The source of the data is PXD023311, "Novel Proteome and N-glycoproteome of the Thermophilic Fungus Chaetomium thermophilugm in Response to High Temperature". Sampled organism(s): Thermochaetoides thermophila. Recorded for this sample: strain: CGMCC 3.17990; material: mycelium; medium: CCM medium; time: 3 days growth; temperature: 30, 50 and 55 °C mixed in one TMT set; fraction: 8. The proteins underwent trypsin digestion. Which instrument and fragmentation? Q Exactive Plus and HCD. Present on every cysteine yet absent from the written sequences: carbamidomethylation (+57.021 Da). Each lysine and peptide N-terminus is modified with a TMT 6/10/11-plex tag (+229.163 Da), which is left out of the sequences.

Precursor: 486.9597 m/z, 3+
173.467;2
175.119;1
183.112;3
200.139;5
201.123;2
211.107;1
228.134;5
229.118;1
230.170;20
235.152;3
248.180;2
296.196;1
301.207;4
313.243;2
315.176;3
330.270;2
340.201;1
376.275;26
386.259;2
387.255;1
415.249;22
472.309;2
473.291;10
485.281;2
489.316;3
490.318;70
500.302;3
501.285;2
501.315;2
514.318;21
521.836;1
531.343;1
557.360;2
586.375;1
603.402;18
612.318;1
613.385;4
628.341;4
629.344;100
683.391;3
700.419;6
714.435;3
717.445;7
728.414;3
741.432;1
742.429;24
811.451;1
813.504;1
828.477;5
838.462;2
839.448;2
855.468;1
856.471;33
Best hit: ANVDLNINK (near certain, 99%)
Calculated monoisotopic mass: 1457.8608 Da; Intensity explained: 85%; Bonds covered: 8 of 8; Protein: isopentenyl-diphosphate Delta-isomerase (CTHT_0033420, G0S5S2); Residues: 185-193; Observed mass: 1457.857 Da; Order taken from the database: none
Assignments: 629.34 -> b4 | 490.32 -> y2 | 856.47 -> b6 | 376.28 -> y1 | 742.43 -> b5 | 415.25 -> b2 | 514.32 -> b3 | 230.17 -> intact tag | 603.40 -> y3 | 717.45 -> y4 | 700.42 -> y4-NH3 | 828.48 -> a6 | 228.13 -> LN internal | 200.14 -> LN-CO internal | 301.21 -> b1 | 714.44 -> a5 | 472.31 -> y2-H2O | 201.12 -> DL-CO internal | 839.45 -> b6-NH3 | 838.46 -> b6-H2O | 612.32 -> b4-NH3 | 813.50 -> y5-NH3 | 229.12 -> DL internal | 387.26 -> a2 | 586.38 -> y3-NH3